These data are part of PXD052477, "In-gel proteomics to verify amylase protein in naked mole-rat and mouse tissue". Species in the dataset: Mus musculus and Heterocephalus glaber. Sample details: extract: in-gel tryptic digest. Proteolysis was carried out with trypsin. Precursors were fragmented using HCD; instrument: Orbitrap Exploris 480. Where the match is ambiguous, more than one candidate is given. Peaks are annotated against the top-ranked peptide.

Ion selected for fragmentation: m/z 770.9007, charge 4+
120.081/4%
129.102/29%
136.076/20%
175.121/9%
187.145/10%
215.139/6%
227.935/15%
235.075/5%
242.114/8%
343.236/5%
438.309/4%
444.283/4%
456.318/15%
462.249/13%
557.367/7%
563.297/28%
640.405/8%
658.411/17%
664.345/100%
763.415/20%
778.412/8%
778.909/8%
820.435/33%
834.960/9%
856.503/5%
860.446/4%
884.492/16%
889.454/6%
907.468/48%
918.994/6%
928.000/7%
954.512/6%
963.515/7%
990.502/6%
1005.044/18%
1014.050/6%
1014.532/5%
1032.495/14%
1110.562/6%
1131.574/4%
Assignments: 175.121 -> y(1), 462.249 -> y(3), 563.297 -> y(4), 664.345 -> y(5), 763.415 -> y(6), 820.435 -> y(7), 907.468 -> y(8), 215.139 -> b(2), 343.236 -> b(3), 456.318 -> b(4), 557.367 -> b(5), 658.411 -> b(6), 856.503 -> b(8), 778.412 -> b(14)^2, 834.960 -> b(15)^2, 884.492 -> b(16)^2, 928.000 -> b(17)^2, 963.515 -> b(18)^2, 1014.050 -> b(19)^2, 889.454 -> y(8)-18, 990.502 -> y(9)-64, 438.309 -> b(4)-18, 640.405 -> b(6)-18, 918.994 -> b(17)-18^2, 954.512 -> b(18)-18^2, 1005.044 -> b(19)-18^2, 187.145 -> a(2), 235.075 -> internal-M[Oxidation]S, 444.283 -> internal-KLTT, 136.076 -> imm Y, 778.909 -> b(14)^2 M+1
First choice: TLKLTTPTYGDLNHLVSATM[Oxidation]SGVTTC[Propionamide]LR, probability 70%; anything else, probability 30%
Observed mass: 3079.574 Da